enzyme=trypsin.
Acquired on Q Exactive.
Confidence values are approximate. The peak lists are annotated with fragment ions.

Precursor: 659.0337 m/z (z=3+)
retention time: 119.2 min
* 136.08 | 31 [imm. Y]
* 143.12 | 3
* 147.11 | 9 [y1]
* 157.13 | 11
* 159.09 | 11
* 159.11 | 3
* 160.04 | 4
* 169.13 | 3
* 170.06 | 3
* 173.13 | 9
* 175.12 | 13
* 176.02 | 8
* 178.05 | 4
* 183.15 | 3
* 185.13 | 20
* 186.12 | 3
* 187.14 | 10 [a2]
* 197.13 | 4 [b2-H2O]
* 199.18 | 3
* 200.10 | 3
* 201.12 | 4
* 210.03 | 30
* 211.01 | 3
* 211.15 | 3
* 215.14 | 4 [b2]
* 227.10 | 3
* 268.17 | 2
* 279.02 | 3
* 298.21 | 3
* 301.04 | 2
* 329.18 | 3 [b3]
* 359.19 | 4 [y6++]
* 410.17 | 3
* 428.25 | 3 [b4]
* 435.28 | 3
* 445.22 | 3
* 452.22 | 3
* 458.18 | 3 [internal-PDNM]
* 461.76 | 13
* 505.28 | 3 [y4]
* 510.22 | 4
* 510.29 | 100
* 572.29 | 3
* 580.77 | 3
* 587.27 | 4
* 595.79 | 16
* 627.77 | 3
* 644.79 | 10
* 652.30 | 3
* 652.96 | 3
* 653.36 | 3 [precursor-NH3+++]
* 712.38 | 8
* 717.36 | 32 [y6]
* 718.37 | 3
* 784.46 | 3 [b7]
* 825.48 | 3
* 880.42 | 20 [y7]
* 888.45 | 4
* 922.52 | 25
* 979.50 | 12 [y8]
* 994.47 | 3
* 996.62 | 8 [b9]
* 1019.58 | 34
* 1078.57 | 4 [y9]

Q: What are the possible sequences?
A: LTNVIDKLVVYPDNMLK
How sure: very strong, 99%

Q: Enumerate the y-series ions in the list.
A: y1, y4, y6, y7, y8 and y9.

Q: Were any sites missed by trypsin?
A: The number of missed sites is 1: after K7.

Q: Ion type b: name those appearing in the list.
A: b2, b3, b4, b7 and b9.

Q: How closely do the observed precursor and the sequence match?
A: The calculated m/z comes out at 659.0359, for an error of -3.4 ppm.